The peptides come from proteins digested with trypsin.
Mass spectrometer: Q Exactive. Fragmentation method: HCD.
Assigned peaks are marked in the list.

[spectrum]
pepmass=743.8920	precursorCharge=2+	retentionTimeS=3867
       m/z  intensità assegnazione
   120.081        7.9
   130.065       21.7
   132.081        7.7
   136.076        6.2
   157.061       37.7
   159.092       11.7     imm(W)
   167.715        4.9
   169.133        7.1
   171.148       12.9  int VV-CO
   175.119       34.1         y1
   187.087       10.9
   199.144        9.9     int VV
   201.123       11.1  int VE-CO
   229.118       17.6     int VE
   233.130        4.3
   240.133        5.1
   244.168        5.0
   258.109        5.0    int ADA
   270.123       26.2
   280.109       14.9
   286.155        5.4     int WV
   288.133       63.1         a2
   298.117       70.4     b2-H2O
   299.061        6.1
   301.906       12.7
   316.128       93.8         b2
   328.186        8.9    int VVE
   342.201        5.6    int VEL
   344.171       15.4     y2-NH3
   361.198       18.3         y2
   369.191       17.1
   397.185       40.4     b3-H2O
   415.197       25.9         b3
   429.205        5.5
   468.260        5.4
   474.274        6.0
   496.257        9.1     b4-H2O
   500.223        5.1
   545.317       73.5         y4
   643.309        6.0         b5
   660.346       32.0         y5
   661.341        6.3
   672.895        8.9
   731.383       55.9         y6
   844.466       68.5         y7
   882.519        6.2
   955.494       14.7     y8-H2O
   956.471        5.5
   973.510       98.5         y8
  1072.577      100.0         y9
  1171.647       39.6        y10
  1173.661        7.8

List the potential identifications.
EWVVELADAIWR
Chance of being right: 99%

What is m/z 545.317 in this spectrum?
m/z 545.317, ion y4, the last 4 residues (AIWR), charge 1+.

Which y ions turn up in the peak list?
y1, y2, y4, y5, y6, y7, y8, y9 and y10.

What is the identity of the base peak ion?
m/z: 1072.577 | Ion: y9 | Description: the last 9 residues (VELADAIWR), charge 1+